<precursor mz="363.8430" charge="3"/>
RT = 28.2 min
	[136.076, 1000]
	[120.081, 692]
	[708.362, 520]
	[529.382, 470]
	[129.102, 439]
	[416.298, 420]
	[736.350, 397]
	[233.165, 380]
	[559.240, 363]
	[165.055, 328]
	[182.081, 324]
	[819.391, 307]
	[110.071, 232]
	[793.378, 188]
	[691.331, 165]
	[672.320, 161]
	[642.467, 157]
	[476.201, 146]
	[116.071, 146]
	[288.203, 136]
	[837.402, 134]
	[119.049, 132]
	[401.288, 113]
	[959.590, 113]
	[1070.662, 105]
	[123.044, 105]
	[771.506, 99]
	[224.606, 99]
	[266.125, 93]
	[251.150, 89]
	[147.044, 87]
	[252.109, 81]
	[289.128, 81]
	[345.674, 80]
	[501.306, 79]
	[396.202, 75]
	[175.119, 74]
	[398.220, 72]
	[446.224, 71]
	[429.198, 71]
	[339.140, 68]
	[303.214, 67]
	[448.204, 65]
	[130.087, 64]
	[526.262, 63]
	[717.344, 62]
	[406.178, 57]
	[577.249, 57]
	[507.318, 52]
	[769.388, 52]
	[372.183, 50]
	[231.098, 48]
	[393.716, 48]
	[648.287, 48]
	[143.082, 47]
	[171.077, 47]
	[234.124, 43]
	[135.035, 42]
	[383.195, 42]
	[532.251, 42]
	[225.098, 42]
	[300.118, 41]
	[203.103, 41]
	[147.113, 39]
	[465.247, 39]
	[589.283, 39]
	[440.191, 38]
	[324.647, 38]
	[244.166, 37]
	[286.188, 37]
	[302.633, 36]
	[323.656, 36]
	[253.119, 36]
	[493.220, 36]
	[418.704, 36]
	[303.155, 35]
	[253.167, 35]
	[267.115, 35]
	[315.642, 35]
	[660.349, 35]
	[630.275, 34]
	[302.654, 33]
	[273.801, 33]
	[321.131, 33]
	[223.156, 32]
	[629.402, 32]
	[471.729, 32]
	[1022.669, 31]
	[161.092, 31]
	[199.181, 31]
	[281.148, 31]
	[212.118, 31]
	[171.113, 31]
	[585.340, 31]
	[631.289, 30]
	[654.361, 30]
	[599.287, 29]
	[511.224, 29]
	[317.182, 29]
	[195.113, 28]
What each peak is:
mz,ion
182.081,y(1) +Y
253.119,y(2) +A
471.729,y(8)++
398.220,b(3) +FIH
736.350,b(6) +NSH
837.402,b(7) +T
406.178,y(7)-H2O++
819.391,b(7)-H2O
233.165,a(2)
708.362,a(6)
321.131,internal HNS-H2O
339.140,internal HNS
440.191,internal NSHT
476.201,internal HNSH
110.071,imm H
120.081,imm F
136.076,imm Y
Plausible peptides: {"FIHNSHTAY": "99%"}
PTMs: none; Monoisotopic mass: 1088.5039 Da; Error: +3.0 ppm; Matched intensity: 40%; Bond coverage: 5 of 8; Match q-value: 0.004; Protein's organism: Homo sapiens; Precursor neutral mass: 1088.507 Da
Likely co-fragmented peptide: KSTELLIRK [z=3] - y(1) 147.113, y(2) 303.214, b(3) 317.182, y(3) 416.298, b(4) 446.224, y(4) 529.382, y(5) 642.467, y(6) 771.506, y(8) 959.590

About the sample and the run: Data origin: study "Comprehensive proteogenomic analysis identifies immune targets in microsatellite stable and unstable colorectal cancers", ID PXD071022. Sampled organism(s): Homo sapiens. Recorded for this sample: material: primary tumor tissue (colon); clinical group: colorectal adenocarcinoma; extract: HLA class I peptides (W6/32 immunoprecipitation). The peptides went into the measurement without being digested by a protease. Instrument for these spectra: Orbitrap Ascend.